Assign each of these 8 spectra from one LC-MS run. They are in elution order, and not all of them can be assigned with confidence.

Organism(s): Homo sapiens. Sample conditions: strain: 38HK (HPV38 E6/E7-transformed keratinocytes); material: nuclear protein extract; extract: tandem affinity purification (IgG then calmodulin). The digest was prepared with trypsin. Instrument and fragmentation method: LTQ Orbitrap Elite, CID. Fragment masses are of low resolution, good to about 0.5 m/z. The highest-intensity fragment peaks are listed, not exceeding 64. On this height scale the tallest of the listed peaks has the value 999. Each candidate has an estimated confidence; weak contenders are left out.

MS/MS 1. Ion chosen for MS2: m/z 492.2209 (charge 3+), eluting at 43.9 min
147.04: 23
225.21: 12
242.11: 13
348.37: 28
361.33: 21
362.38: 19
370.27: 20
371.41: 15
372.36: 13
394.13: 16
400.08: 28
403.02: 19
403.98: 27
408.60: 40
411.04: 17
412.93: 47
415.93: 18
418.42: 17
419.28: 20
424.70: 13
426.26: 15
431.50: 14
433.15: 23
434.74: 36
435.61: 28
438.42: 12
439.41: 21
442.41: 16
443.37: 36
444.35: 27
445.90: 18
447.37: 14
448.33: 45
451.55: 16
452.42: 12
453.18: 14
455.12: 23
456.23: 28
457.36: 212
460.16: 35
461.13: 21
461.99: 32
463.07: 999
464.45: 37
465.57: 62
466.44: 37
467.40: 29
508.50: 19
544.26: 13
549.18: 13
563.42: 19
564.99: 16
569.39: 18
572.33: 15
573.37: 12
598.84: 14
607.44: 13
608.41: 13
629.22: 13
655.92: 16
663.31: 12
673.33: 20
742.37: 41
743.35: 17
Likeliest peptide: no confident match

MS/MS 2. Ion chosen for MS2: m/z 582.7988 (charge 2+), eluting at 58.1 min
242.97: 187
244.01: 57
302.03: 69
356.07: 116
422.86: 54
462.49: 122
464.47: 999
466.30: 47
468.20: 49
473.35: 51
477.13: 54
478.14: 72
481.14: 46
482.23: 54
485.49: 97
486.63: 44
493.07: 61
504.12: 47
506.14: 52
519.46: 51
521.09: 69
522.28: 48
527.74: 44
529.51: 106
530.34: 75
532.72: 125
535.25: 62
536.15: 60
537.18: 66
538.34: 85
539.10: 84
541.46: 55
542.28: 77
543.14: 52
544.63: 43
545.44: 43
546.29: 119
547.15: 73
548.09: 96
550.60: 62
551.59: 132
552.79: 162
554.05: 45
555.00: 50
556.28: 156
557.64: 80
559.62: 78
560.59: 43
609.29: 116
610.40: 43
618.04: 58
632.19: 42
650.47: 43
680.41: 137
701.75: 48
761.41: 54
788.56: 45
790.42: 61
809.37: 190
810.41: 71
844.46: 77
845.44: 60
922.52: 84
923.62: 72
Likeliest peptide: [Carbamidomethyl]-ANLEAFTVDK, probability 0.60; alternatively other, probability 0.40
Marked peaks: 809.37 [y(7)] | 242.97 [b(2)] | 556.28 [b(5)] | 680.41 [y(6)] | 609.29 [y(5)] | 356.07 [b(3)] | 538.34 [b(5)-H2O] | 922.52 [y(8)] | 810.41 [y(7)+i] | 468.20 [b(4)-NH3] | 610.40 [y(5)+i]

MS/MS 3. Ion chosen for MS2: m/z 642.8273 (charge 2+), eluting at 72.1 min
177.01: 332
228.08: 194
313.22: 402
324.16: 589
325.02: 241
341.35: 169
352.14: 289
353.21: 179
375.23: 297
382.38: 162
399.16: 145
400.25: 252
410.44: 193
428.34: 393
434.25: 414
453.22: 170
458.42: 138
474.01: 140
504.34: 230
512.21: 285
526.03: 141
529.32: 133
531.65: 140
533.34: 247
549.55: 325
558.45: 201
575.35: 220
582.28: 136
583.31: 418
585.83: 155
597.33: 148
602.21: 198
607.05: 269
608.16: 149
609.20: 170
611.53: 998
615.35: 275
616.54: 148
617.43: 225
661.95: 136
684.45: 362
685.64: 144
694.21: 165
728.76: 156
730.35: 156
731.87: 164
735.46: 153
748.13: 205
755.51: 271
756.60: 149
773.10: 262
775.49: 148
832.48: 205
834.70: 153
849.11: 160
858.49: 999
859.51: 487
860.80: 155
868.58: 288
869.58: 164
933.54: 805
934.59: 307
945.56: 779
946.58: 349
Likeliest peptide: [Carbamidomethyl]-FFTGSLAEVEK, probability 0.65; alternatively other, probability 0.35
Marked peaks: 933.54 [y(9)] | 324.16 [a(2)] | 177.01 [a(1)] | 934.59 [y(9)+i] | 375.23 [y(3)] | 352.14 [b(2)] | 504.34 [y(4)] | 575.35 [y(5)] | 832.48 [y(8)] | 453.22 [b(3)] | 597.33 [b(5)] | 775.49 [y(7)]

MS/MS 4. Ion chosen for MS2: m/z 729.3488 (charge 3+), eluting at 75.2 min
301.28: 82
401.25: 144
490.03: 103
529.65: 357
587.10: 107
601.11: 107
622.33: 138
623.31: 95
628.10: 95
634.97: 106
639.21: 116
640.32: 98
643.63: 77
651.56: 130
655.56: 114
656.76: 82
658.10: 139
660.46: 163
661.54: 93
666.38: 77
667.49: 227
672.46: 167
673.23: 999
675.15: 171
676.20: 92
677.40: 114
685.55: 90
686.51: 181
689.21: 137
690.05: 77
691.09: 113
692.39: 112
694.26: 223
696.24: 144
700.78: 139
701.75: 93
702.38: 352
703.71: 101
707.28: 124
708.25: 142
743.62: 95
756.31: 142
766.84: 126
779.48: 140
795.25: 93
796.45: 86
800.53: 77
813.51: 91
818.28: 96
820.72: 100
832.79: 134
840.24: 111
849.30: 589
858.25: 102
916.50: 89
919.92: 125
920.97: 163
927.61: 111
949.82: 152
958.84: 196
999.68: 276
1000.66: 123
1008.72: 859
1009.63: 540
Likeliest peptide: none found

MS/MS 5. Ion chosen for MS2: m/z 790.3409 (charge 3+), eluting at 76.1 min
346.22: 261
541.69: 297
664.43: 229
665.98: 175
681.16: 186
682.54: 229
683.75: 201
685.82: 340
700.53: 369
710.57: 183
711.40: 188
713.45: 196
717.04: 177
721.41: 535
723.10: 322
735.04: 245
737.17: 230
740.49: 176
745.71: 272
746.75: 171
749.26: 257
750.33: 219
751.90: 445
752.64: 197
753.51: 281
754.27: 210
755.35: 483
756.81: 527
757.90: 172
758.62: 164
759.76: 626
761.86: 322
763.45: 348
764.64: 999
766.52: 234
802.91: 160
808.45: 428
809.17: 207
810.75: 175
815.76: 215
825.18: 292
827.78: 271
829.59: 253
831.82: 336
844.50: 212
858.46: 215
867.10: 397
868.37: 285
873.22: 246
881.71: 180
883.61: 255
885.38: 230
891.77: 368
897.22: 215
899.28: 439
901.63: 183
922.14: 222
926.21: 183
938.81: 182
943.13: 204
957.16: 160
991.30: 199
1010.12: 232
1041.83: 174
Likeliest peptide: no peptide assigned

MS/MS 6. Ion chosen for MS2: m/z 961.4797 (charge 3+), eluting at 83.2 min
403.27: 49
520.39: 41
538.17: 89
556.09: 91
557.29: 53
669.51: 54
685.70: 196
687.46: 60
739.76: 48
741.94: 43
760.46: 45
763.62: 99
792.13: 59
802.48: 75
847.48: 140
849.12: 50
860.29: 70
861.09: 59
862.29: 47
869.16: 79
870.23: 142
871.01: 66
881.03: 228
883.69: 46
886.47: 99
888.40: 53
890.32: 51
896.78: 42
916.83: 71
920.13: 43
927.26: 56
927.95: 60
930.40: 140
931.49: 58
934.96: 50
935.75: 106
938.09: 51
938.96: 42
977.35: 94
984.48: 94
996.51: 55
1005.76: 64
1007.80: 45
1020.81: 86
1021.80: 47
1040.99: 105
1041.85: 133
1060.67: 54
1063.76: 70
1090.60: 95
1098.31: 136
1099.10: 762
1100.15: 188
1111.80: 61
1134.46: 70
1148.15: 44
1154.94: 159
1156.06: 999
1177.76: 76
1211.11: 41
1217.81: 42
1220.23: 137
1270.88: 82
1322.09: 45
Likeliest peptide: unassigned

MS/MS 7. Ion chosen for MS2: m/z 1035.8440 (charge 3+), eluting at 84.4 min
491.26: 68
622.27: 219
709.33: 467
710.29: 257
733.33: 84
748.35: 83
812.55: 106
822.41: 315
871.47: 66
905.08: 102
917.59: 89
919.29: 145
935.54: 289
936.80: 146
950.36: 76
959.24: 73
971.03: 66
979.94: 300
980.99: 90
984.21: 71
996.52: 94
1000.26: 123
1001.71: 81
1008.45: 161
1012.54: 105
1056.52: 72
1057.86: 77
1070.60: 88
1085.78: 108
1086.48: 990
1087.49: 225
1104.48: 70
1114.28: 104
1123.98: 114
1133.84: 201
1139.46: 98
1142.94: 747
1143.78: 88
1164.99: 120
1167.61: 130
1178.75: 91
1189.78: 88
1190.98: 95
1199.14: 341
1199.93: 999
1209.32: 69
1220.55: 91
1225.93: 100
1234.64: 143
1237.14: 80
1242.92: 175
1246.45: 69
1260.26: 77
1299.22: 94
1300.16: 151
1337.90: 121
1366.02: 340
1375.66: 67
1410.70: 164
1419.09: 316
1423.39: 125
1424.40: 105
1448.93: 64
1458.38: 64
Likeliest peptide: [Carbamidomethyl]-VLYDAEISQIHQSVTDTNVILSMDNSR, probability 0.25; alternatively VLYDAE[Carbamidomethyl]ISQIHQSVTDTNVILSMDNSR, probability 0.05; alternatively VLYD[Carbamidomethyl]AEISQIHQSVTDTNVILSMDNSR, probability 0.05; alternatively other, probability 0.65
Marked peaks for the leading candidate: 1086.48 [b(19)^2] | 1142.94 [b(20)^2] | 709.33 [y(6)] | 1199.14 [b(21)^2] | 1366.02 [b(24)^2] | 1419.09 [y(25)^2] | 822.41 [y(7)] | 979.94 [b(17)^2] | 935.54 [y(8)] | 710.29 [y(6)+i] | 622.27 [y(5)] | 1133.84 [b(20)-H2O^2] | 1242.92 [b(22)^2] | 1299.22 [b(23)-H2O^2] | 1189.78 [b(10)] | 733.33 [y(13)^2] | 748.35 [b(6)] | 959.24 [y(17)^2] | 984.21 [y(26)^3] | 491.26 [y(4)] | 871.47 [b(15)^2]

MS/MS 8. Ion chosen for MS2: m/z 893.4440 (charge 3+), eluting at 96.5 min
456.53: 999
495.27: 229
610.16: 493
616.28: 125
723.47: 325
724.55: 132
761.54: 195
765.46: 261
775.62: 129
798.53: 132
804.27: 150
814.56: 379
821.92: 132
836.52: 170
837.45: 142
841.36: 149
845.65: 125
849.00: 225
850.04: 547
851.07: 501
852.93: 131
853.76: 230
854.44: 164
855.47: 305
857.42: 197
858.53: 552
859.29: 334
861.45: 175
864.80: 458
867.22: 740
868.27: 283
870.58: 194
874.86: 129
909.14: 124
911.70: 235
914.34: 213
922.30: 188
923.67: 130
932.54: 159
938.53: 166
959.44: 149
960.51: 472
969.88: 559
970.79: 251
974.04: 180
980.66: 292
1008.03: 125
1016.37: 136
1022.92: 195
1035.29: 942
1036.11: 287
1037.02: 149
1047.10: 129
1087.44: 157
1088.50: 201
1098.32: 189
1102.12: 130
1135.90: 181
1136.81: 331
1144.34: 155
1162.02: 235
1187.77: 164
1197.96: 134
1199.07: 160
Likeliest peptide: [Carbamidomethyl]-AQDIEAGDGTTSVVIIAGSLLDSC[Carbamidomethyl]TK, probability 0.40; alternatively other, probability 0.60
Marked peaks: 1035.29 [b(21)^2] | 969.88 [b(20)-H2O^2] | 850.04 [b(17)^2] | 610.16 [y(5)] | 814.56 [b(16)^2] | 723.47 [y(6)] | 980.66 [y(9)] | 911.70 [y(18)^2] | 495.27 [y(4)] | 914.34 [b(9)] | 857.42 [b(8)] | 922.30 [b(19)^2] | 836.52 [y(7)] | 724.55 [y(6)+i] | 923.67 [y(8)]